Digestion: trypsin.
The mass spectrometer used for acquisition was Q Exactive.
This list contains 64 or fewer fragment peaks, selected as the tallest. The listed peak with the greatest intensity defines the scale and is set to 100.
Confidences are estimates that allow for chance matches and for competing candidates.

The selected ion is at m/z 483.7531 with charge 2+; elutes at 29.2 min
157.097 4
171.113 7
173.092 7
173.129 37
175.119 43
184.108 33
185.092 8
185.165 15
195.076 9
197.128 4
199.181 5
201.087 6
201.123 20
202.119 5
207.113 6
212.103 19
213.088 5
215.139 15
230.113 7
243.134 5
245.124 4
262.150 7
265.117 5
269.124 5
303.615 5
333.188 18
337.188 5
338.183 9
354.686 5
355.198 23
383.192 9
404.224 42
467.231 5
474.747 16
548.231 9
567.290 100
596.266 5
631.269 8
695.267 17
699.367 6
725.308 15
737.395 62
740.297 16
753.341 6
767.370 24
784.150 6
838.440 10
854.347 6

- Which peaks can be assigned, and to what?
  567.290 → y5
737.395 → y7
175.119 → y1
404.224 → y4
212.103 → b2-H2O
333.188 → y3
474.747 → parent-H2O(2+)
838.440 → y8
383.192 → b4-NH3
230.113 → b2
171.113 → int. GI
262.150 → y2
202.119 → a2
213.088 → b2-NH3
269.124 → b3-H2O
245.124 → y2-NH3

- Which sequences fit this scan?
  1. QTGIYAASR, secure

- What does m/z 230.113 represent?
  That peak, m/z 230.113, is b2: the first 2 residues (QT), charge 1+.

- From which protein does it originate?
  Uncharacterized protein (THAPSDRAFT_24220, B8C9P5, Thalassiosira pseudonana), residues 177 to 185.